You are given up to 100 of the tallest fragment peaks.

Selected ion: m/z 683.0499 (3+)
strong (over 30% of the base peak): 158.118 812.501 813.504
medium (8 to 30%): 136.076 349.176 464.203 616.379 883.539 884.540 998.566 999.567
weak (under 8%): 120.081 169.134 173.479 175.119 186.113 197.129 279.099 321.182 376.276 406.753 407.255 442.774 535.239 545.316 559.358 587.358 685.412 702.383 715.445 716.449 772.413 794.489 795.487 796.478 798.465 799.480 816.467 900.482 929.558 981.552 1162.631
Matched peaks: 175.119 = y1 +R; 587.358 = y5; 702.383 = y6 +N[+0.9840]; 900.482 = y8 +PT; 545.316 = b3 +[+229.1629]-TDV; 816.467 = b6 +IGT; 929.558 = b7 +L; 798.465 = b6-H2O; 120.081 = imm(F)
Proposed peptide: [+229.1629]-TDVIGTLFAPTN[+0.9840]DAIIR, 80%
Measured neutral mass: 2046.128 Da

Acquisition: The sample was taken from Chlamydomonas reinhardtii. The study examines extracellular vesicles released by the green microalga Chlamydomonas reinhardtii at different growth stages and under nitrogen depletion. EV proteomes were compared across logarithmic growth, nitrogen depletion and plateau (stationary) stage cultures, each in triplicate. Sample conditions: material: extracellular vesicles from culture medium. The enzyme used for digestion was trypsin. The peptide ions were fragmented by HCD; the mass spectrometer was Orbitrap Fusion.